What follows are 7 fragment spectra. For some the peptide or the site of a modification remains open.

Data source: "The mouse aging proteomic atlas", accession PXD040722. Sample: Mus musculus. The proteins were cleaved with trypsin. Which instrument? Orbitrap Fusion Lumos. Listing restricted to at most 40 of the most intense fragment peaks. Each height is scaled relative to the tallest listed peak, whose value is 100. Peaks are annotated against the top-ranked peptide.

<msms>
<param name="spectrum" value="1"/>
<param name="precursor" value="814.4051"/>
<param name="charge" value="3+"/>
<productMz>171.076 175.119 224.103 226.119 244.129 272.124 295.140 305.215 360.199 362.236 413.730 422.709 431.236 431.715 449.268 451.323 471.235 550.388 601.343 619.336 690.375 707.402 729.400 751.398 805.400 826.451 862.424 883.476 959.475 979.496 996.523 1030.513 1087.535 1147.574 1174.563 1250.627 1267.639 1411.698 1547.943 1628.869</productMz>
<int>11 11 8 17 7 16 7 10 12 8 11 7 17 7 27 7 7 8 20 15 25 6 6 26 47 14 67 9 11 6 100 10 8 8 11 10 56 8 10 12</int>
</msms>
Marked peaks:
| m/z | ion |
|---|---|
| 175.119 | y1 +R |
| 360.199 | y3 +GQ |
| 431.236 | y4 +A |
| 601.343 | y6 +GI |
| 729.400 | y7 +Q |
| 826.451 | y8 +P |
| 413.730 | y8++ |
| 883.476 | y9 +G |
| 996.523 | y10 +P(+15.99) |
| 1267.639 | y13 +P(+15.99)GT |
| 1411.698 | y15 +GS |
| 362.236 | b1 +(+304.21)-G |
| 449.268 | b2 +S |
| 619.336 | b4 +P(+15.99)G |
| 690.375 | b5 +A |
| 805.400 | b6 +D |
| 862.424 | b7 +G |
| 959.475 | b8 +P |
| 1030.513 | b9 +A |
| 1087.535 | b10 +G |
| 1174.563 | b11 +S |
| 979.496 | y10-NH3 |
| 171.076 | int(P(+15.99)G) |
| 226.119 | int(PQ) |
| 272.124 | int(P(+15.99)GT) |
| 305.215 | intact tag |
First choice: (+304.21)-GSP(+15.99)GADGPAGSP(+15.99)GTP(+15.99)GPQGIAGQR
Certainty: moderate

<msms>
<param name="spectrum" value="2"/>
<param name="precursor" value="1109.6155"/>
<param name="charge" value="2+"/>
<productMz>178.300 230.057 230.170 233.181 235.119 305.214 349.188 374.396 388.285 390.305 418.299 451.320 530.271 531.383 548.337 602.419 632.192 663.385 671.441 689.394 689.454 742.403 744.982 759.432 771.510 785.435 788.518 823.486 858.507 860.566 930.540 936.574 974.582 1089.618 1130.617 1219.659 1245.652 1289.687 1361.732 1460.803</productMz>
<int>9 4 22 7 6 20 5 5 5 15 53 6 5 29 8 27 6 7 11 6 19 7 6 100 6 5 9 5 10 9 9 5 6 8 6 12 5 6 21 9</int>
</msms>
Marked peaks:
| m/z | ion |
|---|---|
| 451.320 | y1 +K(+304.21) |
| 548.337 | y2 +N(-17.03) |
| 759.432 | y4 +PN |
| 858.507 | y5 +V |
| 418.299 | b1 +(+304.21)-L |
| 531.383 | b2 +I |
| 602.419 | b3 +A |
| 689.454 | b4 +S |
| 788.518 | b5 +V |
| 974.582 | b7 +AD |
| 1089.618 | b8 +D |
| 1289.687 | b10 +EA |
| 742.403 | y4-NH3 |
| 671.441 | b4-H2O |
| 390.305 | a1 |
| 305.214 | intact tag |
First choice: (+304.21)-LIASVADDEAAVPNN(-17.03)K(+304.21)
Certainty: moderate
Next best: (+304.21)-LIASVADDEAAVPN(-17.03)NK(+304.21) (very low)
The doubt is over which residue is modified.

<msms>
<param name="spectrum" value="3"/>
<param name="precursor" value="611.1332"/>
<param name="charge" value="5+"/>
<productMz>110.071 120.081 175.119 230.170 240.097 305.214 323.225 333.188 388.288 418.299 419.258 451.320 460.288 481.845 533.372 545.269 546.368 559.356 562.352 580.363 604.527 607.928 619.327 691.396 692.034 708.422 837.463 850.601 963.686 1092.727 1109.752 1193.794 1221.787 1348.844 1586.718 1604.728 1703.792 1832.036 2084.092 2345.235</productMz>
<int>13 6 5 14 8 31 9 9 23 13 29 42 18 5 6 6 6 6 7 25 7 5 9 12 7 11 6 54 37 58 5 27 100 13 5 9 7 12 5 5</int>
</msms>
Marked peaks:
| m/z | ion |
|---|---|
| 451.320 | y1 +K(+304.21) |
| 580.363 | y2 +E |
| 708.422 | y3 +Q |
| 837.463 | y4 +E |
| 1604.728 | y11 |
| 1703.792 | y12 +V |
| 418.299 | b1 +(+304.21)-I |
| 850.601 | b2 +K(+304.21) |
| 963.686 | b3 +L |
| 1092.727 | b4 +E |
| 1348.844 | b6 +QQ |
| 562.352 | y2-H2O |
| 691.396 | y3-NH3 |
| 1586.718 | y11-H2O |
| 2084.092 | b13-H2O |
| 305.214 | intact tag |
First choice: (+304.21)-IK(+304.21)LEQQVDDLEGSLEQEK(+304.21) plus a calcium ion in place of two protons (+37.947 Da), site not determined
Certainty: high

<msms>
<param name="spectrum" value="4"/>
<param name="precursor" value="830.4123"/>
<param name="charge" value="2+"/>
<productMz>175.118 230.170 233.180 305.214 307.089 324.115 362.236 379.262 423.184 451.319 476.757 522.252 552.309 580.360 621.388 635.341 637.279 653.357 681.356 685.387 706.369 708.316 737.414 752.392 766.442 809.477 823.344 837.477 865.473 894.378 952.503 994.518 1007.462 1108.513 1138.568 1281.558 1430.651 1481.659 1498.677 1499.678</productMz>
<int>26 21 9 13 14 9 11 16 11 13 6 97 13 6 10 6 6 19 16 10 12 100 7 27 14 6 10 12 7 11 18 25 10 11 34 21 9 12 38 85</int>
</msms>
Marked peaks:
| m/z | ion |
|---|---|
| 175.118 | y1 +R |
| 324.115 | y2 +C[+45.9877] |
| 423.184 | y3 +V |
| 522.252 | y4 +V |
| 637.279 | y5 +D |
| 708.316 | y6 +A |
| 823.344 | y7 +D |
| 894.378 | y8 +A |
| 1007.462 | y9 +L |
| 1108.513 | y10 +T |
| 362.236 | b1 +[+304.2071]-G |
| 552.309 | b2 +W[+3.9949] |
| 653.357 | b3 +T |
| 766.442 | b4 +L |
| 837.477 | b5 +A |
| 952.503 | b6 +D |
| 1138.568 | b8 +AD |
| 307.089 | y2-NH3 |
| 1281.558 | y11-NH3 |
| 635.341 | b3-H2O |
| 809.477 | a5 |
| 305.214 | intact tag |
First choice: [+304.2071]-GW[+3.9949]TLADADVVC[+45.9877]R
Certainty: low

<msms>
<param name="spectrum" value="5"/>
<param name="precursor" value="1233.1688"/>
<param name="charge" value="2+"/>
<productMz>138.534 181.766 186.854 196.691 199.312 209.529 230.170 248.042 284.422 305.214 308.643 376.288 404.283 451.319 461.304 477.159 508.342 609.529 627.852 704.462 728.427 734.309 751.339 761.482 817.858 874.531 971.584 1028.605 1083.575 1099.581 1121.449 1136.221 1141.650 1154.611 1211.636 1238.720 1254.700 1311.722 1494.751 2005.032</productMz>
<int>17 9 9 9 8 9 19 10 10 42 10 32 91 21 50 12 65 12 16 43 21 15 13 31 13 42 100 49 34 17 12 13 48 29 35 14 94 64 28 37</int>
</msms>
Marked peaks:
| m/z | ion |
|---|---|
| 451.319 | y1 +K(+304.21) |
| 508.342 | y2 +G |
| 704.462 | y4 +PV |
| 761.482 | y5 +G |
| 874.531 | y6 +P(+15.99) |
| 971.584 | y7 +P |
| 1028.605 | y8 +G |
| 1141.650 | y9 +P(+15.99) |
| 1254.700 | y10 +P(+15.99) |
| 627.852 | y10++ |
| 1311.722 | y11 +G |
| 2005.032 | y19 |
| 404.283 | b1 +(+304.21)-V |
| 461.304 | b2 +G |
| 728.427 | b5 +PP(+15.99)G |
| 1083.575 | b9 |
| 1154.611 | b10 +A |
| 1211.636 | b11 +G |
| 1494.751 | b14 +P(+15.99)P(+15.99)G |
| 376.288 | a1 |
| 305.214 | intact tag |
First choice: (+304.21)-VGPP(+15.99)GPSGNAGP(+15.99)P(+15.99)GPP(+15.99)GPVGK(+304.21)
Certainty: moderate

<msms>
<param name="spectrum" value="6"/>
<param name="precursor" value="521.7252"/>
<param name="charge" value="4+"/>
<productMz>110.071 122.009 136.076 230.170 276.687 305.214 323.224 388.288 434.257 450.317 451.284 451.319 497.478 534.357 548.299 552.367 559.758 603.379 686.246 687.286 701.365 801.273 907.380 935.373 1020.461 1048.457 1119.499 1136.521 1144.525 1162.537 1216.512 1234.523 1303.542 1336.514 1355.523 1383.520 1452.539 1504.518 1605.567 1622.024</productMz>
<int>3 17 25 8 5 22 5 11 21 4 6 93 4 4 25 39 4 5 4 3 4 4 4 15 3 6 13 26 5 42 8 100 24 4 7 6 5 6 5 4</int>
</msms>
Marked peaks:
| m/z | ion |
|---|---|
| 451.319 | y1 +K[+304.2071] |
| 552.367 | y2 +T |
| 276.687 | y2++ |
| 701.365 | y3 +C[+45.9877] |
| 434.257 | b1 +[+304.2071]-E |
| 548.299 | b2 +N |
| 935.373 | b5 +YGE[+37.9469] |
| 1048.457 | b6 +L |
| 1119.499 | b7 +A |
| 1234.523 | b8 +D |
| 1383.520 | b9 +C[+45.9877] |
| 534.357 | y2-H2O |
| 1216.512 | b8-H2O |
| 907.380 | a5 |
| 1020.461 | a6 |
| 1355.523 | a9 |
| 136.076 | Imm-Y |
| 305.214 | intact tag |
First choice: (+304.21)-ENYGELADC(+45.99)C(+45.99)TK(+304.21) with a calcium ion in place of two protons (+37.947 Da) (unlocalised)
Certainty: low

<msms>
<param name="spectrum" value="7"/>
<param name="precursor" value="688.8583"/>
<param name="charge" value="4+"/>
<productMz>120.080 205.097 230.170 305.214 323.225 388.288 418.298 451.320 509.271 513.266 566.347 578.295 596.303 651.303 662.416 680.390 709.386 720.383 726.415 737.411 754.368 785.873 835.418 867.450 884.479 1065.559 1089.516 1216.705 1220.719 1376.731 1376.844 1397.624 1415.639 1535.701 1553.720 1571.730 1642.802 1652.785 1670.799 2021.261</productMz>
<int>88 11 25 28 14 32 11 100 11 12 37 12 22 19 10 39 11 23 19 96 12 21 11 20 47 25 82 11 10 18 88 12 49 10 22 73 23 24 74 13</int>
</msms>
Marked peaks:
| m/z | ion |
|---|---|
| 451.320 | y1 +K(+304.21) |
| 566.347 | y2 +D |
| 680.390 | y3 +N |
| 737.411 | y4 +G |
| 884.479 | y5 +F |
| 726.415 | y11++ |
| 509.271 | b2 +(+304.21)-GM(+15.99) |
| 596.303 | b3 +S |
| 709.386 | b4 +L |
| 1089.516 | b7 +NLE(+23.96) |
| 1415.639 | b10 +PDN |
| 1571.730 | b12 +VG |
| 1670.799 | b13 +V |
| 720.383 | y4-NH3 |
| 867.450 | y5-NH3 |
| 578.295 | b3-H2O |
| 1397.624 | b10-H2O |
| 1553.720 | b12-H2O |
| 1652.785 | b13-H2O |
| 1642.802 | a13 |
| 205.097 | int(FG) |
| 120.080 | Imm-F |
| 305.214 | intact tag |
First choice: (+304.21)-GM(+15.99)SLNLEPDNVGVVVFGNDK(+304.21) plus an aluminium ion in place of three protons (+23.958 Da), site not determined
Certainty: high